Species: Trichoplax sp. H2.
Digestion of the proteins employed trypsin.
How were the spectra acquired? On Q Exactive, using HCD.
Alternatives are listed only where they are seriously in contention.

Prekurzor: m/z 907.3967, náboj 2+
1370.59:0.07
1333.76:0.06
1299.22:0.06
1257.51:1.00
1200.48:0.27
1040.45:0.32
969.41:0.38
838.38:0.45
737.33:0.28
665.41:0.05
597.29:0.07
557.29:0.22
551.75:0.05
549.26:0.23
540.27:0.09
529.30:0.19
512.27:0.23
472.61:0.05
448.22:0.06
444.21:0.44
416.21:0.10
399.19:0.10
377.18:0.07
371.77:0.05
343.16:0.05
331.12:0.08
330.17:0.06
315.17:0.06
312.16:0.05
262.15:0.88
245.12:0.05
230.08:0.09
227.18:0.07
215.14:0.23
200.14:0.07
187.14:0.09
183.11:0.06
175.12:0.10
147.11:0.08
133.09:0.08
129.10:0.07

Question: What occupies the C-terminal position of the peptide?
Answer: That is arginine (R).

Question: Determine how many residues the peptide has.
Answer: Residue count: 17.

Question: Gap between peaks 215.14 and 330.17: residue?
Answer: The observed gap, 115.03, agrees with the residue mass of aspartate (D), 115.03.

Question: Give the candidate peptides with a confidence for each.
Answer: LTDNIGC(cam)AMTGMTADSR, confident, 99%

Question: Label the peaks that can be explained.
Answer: y12 at 1257.51; y2 at 262.15; y8 at 838.38; b4 at 444.21; y9 at 969.41; y10 at 1040.45; y7 at 737.33; y11 at 1200.48; y5 at 549.26; b2 at 215.14; b5 at 557.29; a5 at 529.30; y1 at 175.12; a4 at 416.21; b5-NH3 at 540.27; a2 at 187.14; int DN at 230.08; int TDN at 331.12; b6-NH3 at 597.29; y13 at 1370.59; y3 at 377.18; b3 at 330.17; y4 at 448.22; int DNI at 343.16; b3-H2O at 312.16; y2-NH3 at 245.12

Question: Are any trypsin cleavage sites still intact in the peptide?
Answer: Count: 0.